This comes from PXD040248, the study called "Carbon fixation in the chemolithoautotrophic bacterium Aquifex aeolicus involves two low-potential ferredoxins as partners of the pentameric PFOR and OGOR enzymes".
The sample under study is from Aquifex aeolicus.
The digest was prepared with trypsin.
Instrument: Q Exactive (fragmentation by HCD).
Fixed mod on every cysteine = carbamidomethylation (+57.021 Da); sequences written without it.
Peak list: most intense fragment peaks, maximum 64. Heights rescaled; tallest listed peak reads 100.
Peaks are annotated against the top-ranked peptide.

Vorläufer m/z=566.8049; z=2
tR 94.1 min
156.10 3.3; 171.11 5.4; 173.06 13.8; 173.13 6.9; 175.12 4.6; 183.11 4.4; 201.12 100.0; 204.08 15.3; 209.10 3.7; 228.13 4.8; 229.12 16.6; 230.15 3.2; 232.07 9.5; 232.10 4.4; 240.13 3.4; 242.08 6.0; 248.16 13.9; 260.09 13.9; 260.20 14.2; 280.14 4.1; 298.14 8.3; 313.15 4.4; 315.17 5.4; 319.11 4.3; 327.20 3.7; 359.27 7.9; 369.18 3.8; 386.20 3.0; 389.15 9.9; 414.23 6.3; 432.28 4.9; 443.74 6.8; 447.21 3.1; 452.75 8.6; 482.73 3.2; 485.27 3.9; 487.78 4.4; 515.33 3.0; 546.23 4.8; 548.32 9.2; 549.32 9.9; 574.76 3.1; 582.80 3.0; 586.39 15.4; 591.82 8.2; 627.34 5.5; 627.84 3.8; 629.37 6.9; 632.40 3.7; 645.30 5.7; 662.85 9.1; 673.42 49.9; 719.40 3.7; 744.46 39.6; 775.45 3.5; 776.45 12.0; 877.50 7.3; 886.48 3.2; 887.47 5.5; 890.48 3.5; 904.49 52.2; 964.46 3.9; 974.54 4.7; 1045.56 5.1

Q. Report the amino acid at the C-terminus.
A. That is lysine (K).

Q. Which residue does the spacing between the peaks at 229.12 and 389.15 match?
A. Spacing 160.03 -> cysteine (C) with carbamidomethylation, residue mass 160.03.

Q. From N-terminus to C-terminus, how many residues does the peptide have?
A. 11 amino acid residues.

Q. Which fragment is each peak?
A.
* 171.11 = int GL
* 201.12 = a(2)
* 204.08 = int CA-CO
* 228.13 = int GGL
* 229.12 = b(2)
* 232.07 = int CA
* 260.20 = y(2)
* 315.17 = int SGGL
* 319.11 = int CAS
* 327.20 = int GGLV
* 359.27 = y(3)
* 389.15 = b(3)
* 443.74 = y(9)-H2O(2+)
* 452.75 = y(9)(2+)
* 586.39 = y(6)
* 673.42 = y(7)
* 744.46 = y(8)
* 886.48 = y(9)-H2O
* 904.49 = y(9)

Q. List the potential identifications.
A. DICASGGLVLK
Match confidence: 0.99
Alternatives: none found

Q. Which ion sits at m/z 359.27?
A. m/z 359.27 = y(3); the last 3 residues (VLK), charge 1+.

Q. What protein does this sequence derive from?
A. Uncharacterized protein aq_2088 (aq_2088, O67861), residues 46 to 56.

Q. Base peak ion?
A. The peak at m/z 201.12 belongs to a(2), i.e. the first 2 residues (DI), charge 1+, minus CO.

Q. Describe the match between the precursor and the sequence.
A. Compared with the calculated m/z (566.8052), the error amounts to -0.5 ppm.